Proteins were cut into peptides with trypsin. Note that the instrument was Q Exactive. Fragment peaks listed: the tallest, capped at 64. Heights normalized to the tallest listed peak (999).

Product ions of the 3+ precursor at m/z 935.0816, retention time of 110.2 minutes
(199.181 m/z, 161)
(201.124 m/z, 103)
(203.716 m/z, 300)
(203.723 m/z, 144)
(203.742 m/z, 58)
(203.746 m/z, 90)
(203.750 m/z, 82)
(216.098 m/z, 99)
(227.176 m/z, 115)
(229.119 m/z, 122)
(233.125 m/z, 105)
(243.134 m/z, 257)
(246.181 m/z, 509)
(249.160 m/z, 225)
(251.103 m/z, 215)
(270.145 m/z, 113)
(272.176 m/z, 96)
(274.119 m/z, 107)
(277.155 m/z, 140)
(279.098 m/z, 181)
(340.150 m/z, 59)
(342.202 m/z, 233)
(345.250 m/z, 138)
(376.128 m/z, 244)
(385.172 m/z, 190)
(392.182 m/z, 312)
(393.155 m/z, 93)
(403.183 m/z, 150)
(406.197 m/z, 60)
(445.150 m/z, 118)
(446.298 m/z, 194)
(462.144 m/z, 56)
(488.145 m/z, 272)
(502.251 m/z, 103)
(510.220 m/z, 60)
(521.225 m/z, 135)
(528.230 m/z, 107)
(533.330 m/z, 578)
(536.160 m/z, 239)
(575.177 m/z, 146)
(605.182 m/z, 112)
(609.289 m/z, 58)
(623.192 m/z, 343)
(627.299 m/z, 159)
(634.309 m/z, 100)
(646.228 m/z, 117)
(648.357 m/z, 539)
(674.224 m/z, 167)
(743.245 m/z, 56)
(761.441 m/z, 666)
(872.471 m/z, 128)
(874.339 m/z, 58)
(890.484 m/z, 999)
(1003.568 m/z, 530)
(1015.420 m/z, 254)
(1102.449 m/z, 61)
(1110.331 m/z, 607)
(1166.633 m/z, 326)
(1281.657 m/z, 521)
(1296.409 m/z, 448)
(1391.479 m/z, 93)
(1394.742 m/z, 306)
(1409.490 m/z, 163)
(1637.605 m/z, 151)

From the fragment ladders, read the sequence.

In neutral form, the 3+ precursor at m/z 935.0816 has a mass of 2802.223 Da.

Stepping through the y ions from the C-terminus, beginning from water plus a proton (19.018):
y2 246.181: +227.163 = a gap that fits K + V (order open)
y3 345.250: +99.069 = V
y4 446.298: +101.048 = T
y5 533.330: +87.032 = S
y6 648.357: +115.027 = D
y7 761.441: +113.084 = L/I
y8 890.484: +129.043 = E
y9 1003.568: +113.084 = L/I
y10 1166.633: +163.065 = Y
y11 1281.657: +115.024 = D
y12 1394.742: +113.085 = L/I
Remainder from the last y ion to MH+: 1408.49 = an unassigned stretch

Start at 1.007 (a proton) and follow the b series from the N-terminus:
b 216.098: +215.091 = a gap that fits N + T, or Q + S (order open)
b 376.128: +160.030 = C(+57.02)
b 536.160: +160.032 = C(+57.02)
b 623.192: +87.032 = S
b 1110.331: +487.139 = an unassigned stretch
b 1296.409: +186.078 = W
b 1409.490: +113.081 = L/I
b 1637.605: +228.115 = a gap that fits D + L/I, or E + V (order open)

Partial sequence: [gap 215.091]C[+57.0215]C[+57.0215]S[gap 487.139]WLLDYLELDSTV[gap 227.163]. L stands for leucine or isoleucine, which have the same mass.

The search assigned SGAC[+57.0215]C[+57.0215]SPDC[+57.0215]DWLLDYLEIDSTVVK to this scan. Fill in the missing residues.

Gap 215.091 -> SGA (215.091)
Gap 487.139 -> PDC[+57.0215]D (487.137)
Gap 227.163 -> VK (227.163)
The peptide's calculated mass is 2802.219 Da.

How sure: near certain, 99%
Fragment ions:
199.181 → internal-LL-CO
201.124 → internal-TV
216.098 → b3
227.176 → internal-LL
229.119 → internal-LD
243.134 → internal-LE
246.181 → y2
249.160 → internal-YL-CO
251.103 → internal-DY-CO
277.155 → internal-YL
279.098 → internal-DY
342.202 → internal-LLD
345.250 → y3
376.128 → b4
392.182 → internal-LDY
403.183 → internal-DSTV
406.197 → internal-YLE
446.298 → y4
462.144 → internal-C[+57.0215]DW
488.145 → internal-PDC[+57.0215]D
521.225 → internal-DYLE
533.330 → y5
536.160 → b5
605.182 → b6-H2O
623.192 → b6
648.357 → y6
674.224 → internal-PDC[+57.0215]DW
761.441 → y7
872.471 → y8-H2O
890.484 → y8
1003.568 → y9
1110.331 → b10
1166.633 → y10
1281.657 → y11
1296.409 → b11
1391.479 → b12-H2O
1394.742 → y12
1409.490 → b12
1637.605 → b14